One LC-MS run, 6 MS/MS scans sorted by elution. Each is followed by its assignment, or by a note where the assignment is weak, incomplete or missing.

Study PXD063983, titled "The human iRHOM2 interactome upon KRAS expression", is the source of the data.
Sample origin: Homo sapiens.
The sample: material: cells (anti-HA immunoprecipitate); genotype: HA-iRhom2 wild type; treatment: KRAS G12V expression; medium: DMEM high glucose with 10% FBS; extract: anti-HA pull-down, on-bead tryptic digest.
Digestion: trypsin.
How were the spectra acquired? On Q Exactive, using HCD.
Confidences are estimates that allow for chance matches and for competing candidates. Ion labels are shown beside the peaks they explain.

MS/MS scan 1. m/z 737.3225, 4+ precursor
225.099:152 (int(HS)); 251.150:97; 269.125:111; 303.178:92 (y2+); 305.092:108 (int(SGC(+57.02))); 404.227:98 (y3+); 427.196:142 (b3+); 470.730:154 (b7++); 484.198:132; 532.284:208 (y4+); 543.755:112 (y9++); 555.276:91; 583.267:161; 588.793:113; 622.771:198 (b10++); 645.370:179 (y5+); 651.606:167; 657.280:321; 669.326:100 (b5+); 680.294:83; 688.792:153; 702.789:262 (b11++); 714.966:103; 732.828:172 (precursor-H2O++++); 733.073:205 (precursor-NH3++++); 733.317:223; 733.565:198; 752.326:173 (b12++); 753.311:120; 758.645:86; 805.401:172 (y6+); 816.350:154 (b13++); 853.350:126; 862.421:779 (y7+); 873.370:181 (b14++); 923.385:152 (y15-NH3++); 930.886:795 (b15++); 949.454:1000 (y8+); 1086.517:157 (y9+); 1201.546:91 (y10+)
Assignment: (+26.02)-ERDLERDSGC(+57.02)C(+57.02)VQNDHSGC(+57.02)IQTQR [60%]
Neutral mass: 2945.261 Da

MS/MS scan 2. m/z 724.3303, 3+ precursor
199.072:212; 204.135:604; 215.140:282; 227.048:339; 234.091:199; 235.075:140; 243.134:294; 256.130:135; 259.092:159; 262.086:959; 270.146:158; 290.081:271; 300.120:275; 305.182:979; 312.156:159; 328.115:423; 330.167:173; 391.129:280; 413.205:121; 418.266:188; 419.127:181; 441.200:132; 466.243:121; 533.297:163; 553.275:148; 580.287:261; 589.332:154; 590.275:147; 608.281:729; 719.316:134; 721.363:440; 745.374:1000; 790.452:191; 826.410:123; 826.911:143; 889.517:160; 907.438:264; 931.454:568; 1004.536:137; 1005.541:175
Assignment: none found
Neutral mass: 2169.969 Da

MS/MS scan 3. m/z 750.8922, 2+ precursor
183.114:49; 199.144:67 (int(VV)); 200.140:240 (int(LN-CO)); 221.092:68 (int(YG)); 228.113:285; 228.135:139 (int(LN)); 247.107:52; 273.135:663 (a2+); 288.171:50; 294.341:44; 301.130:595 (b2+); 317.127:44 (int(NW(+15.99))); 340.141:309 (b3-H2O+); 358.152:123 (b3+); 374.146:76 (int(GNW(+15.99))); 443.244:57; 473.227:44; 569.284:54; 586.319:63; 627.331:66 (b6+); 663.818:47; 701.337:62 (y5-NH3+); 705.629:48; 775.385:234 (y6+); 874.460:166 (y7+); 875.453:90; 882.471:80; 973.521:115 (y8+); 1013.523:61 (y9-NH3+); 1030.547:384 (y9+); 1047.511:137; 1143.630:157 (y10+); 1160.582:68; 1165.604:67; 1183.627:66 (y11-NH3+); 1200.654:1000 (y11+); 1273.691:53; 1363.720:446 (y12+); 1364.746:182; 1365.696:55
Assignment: HYGLGVVGNW(+15.99)LNR [70%]
Neutral mass: 1499.770 Da

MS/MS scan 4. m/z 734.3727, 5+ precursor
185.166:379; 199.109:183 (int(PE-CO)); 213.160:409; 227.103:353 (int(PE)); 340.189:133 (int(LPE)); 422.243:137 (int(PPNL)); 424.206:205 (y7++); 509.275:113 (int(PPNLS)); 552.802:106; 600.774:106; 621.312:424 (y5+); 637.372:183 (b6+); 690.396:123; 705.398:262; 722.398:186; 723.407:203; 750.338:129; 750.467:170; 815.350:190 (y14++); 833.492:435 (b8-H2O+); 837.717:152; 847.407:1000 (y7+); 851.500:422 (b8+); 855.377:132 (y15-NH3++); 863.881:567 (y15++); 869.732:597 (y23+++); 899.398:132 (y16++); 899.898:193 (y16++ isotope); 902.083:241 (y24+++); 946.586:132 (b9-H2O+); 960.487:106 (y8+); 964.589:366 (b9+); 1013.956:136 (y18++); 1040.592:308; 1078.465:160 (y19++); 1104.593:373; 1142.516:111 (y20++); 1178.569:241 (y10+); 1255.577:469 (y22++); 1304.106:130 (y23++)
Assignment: KPPNLSITIPPPEKETQAPGEQDSMLPEGFQNR with a sodium ion in place of a proton (+21.982 Da); the site is not settled [40%]
Neutral mass: 3666.827 Da

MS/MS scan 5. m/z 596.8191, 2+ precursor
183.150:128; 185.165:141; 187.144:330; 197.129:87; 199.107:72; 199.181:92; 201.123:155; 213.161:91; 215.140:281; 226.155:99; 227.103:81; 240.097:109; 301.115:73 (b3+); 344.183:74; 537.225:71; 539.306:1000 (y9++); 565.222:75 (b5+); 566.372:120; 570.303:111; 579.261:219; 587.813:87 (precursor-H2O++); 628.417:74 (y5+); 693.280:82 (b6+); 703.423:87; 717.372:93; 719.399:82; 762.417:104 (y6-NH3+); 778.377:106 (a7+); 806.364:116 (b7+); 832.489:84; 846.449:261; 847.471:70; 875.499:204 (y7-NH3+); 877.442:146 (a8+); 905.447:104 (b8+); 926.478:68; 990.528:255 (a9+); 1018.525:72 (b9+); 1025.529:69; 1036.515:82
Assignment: DGQIEQLVLR and a sodium ion in place of a proton (+21.982 Da), position not fixed by the fragments [90%]
Neutral mass: 1191.624 Da

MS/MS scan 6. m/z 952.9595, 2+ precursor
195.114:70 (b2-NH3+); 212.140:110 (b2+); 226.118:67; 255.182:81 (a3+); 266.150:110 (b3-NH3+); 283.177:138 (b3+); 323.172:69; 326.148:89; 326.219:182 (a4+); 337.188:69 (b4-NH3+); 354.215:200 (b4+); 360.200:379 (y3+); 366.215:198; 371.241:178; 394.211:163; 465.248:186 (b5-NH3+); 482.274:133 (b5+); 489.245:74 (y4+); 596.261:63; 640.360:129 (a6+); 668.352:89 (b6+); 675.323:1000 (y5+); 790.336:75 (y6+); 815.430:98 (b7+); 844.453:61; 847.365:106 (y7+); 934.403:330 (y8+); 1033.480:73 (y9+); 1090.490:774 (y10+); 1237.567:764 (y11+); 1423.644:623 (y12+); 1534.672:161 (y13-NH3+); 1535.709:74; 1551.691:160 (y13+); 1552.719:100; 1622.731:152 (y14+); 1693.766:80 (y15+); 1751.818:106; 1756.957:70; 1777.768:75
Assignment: (+26.02)-KGAAQWFGVSGDWEGQR [90%]
Neutral mass: 1903.904 Da